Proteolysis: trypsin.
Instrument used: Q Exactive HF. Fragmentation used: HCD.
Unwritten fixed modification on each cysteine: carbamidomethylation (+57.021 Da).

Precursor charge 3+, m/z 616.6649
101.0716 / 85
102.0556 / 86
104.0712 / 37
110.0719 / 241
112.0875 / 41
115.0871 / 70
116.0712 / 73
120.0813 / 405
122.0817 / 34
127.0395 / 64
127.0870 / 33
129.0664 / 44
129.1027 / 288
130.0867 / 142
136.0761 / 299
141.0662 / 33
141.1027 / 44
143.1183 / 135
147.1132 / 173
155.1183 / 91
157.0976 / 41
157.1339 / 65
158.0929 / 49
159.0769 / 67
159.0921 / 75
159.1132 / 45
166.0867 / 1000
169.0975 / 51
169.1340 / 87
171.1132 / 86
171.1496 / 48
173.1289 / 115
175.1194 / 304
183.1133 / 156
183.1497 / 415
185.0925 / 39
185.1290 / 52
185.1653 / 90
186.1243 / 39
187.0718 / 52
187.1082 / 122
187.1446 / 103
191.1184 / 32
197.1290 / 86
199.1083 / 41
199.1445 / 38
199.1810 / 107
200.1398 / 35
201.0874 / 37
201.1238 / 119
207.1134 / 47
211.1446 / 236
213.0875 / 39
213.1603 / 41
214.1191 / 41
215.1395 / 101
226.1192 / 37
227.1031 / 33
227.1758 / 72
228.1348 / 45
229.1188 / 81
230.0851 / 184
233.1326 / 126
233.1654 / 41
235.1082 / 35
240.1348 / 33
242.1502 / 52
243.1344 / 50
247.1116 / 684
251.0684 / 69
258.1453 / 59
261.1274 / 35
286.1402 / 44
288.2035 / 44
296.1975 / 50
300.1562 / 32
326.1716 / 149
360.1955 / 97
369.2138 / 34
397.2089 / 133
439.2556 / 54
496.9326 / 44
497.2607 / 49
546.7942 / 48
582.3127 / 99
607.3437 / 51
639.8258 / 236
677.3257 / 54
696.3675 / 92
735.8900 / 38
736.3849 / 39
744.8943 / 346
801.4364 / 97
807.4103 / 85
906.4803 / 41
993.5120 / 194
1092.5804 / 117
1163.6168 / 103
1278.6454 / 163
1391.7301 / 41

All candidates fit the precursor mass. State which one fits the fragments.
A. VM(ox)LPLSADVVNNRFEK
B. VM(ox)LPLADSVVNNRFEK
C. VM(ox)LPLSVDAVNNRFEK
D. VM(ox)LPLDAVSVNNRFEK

Option: D; peptide: VM(ox)LPLDAVSVNNRFEK. Matched b and y ion counts: 11 for A, 13 for B, 11 for C and 17 for D.

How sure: 99%
Fragment matches: 247.11 b2; 120.08 imm. F; 744.89 y13^2; 129.10 y1-H2O; 639.83 y11^2; 993.51 y8; 147.11 y1; 1278.65 y11; 183.11 b2-CH4SO; 326.17 int. PLD; 130.09 y1-NH3; 397.21 int. PLDA; 1092.58 y9; 1163.62 y10; 582.31 y10^2; 801.44 y14^2; 360.20 b3; 696.37 y12^2; 102.06 imm. E; 807.41 y6; 258.15 y2-H2O; 439.26 int. LPLD; 296.20 b3-CH4SO; 497.26 y8^2; 546.79 y9^2; 496.93 y13^3; 286.14 int. DAV; 1391.73 y12; 906.48 y7; 112.09 imm. R-NH3; 736.38 y13-NH3^2; 735.89 y13-H2O^2; 300.16 int. LDA